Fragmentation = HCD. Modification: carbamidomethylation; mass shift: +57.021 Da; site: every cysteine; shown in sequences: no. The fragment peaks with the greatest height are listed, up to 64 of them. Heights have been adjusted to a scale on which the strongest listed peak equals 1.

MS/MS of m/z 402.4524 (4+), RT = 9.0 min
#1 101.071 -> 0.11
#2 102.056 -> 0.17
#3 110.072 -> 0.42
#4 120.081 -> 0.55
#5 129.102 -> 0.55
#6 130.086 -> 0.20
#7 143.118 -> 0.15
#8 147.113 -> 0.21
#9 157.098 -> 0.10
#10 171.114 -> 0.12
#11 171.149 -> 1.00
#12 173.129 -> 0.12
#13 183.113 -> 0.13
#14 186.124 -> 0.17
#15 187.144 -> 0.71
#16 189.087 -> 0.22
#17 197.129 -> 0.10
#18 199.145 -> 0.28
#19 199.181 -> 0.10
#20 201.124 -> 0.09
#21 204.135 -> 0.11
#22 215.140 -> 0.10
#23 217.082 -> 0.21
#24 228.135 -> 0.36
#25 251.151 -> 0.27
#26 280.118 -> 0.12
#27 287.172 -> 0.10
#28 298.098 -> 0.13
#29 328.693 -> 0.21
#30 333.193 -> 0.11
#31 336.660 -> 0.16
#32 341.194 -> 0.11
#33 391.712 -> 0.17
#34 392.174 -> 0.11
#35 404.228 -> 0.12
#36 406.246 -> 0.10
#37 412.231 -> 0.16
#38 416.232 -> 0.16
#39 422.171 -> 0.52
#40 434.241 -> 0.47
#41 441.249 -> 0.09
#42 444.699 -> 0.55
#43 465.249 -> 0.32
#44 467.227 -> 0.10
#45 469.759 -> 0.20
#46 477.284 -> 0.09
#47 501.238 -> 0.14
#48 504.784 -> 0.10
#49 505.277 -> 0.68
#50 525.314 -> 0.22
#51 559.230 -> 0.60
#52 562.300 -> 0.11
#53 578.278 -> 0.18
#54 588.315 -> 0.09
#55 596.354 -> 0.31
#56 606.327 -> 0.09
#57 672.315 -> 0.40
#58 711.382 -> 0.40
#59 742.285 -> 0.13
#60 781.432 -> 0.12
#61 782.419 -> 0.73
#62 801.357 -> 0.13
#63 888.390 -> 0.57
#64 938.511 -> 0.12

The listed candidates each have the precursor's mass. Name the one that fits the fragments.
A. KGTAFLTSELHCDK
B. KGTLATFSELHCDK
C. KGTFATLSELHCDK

C, namely KGTFATLSELHCDK. Looking at matched b and y ions, we get 12 for A, 11 for B and 15 for C.

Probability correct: 99%
Peak annotations: 187.144 (int. TL-CO); 505.277 (b5); 559.230 (y4); 888.390 (y7); 444.699 (y7 2+); 129.102 (y1-H2O); 120.081 (immonium F); 422.171 (y3); 434.241 (b4); 110.072 (immonium H); 672.315 (y5); 251.151 (int. LH); 189.087 (int. SE-CO); 147.113 (y1); 217.082 (int. SE); 130.086 (y1-NH3); 578.278 (y10-H2O 2+); 186.124 (b2); 102.056 (immonium E); 336.660 (y5 2+); 416.232 (b4-H2O); 501.238 (y8 2+); 801.357 (y6); 298.098 (int. HC); 183.113 (int. LS-H2O); 173.129 (int. LS-CO); 280.118 (y4 2+); 392.174 (y6-H2O 2+); 406.246 (a4); 467.227 (int. SELH); 287.172 (b3); 197.129 (int. TL-H2O); 215.140 (int. TL); 201.124 (int. LS); 477.284 (a5); 606.327 (b6); 588.315 (b6-H2O)